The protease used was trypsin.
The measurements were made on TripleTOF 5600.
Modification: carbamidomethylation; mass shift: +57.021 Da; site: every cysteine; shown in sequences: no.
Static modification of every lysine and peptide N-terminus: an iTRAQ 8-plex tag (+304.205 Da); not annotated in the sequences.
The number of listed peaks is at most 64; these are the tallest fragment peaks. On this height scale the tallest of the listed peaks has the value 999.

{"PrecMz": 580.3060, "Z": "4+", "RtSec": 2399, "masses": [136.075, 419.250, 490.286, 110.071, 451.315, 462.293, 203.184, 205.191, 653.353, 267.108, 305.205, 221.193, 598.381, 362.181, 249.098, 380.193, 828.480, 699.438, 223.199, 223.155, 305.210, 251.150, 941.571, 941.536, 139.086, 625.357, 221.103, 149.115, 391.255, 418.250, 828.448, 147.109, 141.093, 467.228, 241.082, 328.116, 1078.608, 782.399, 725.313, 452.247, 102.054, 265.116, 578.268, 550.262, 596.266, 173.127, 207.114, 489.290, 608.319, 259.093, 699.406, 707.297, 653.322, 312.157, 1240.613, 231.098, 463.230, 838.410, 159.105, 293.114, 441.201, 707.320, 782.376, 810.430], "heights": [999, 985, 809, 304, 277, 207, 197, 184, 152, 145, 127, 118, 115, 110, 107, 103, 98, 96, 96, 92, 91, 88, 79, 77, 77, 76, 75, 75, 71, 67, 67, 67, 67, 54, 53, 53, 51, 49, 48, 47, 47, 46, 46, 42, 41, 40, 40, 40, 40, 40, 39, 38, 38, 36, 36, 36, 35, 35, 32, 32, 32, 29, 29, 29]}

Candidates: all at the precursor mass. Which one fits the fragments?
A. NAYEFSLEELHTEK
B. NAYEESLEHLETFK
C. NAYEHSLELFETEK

Option B, NAYEESLEHLETFK.

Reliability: 0.99
Peak assignments: 102.054: E immonium, 110.071: H immonium, 136.075: Y immonium, 223.155: internal HL-28, 231.098: internal ET, 241.082: internal EE-18, 249.098: internal EH-18, 251.150: internal HL, 259.093: internal EE, 265.116: internal YE-28, 267.108: internal EH, 293.114: internal YE, 305.210: whole tag, 362.181: internal LEH-18, 380.193: internal LEH, 391.255: a1, 419.250: b1, 451.315: y1, 462.293: a2, 490.286: b2, 598.381: y2, 625.357: a3, 653.353: b3, 699.438: y3, 782.399: b4, 828.480: y4, 941.571: y5, 1078.608: y6, 1240.613: b8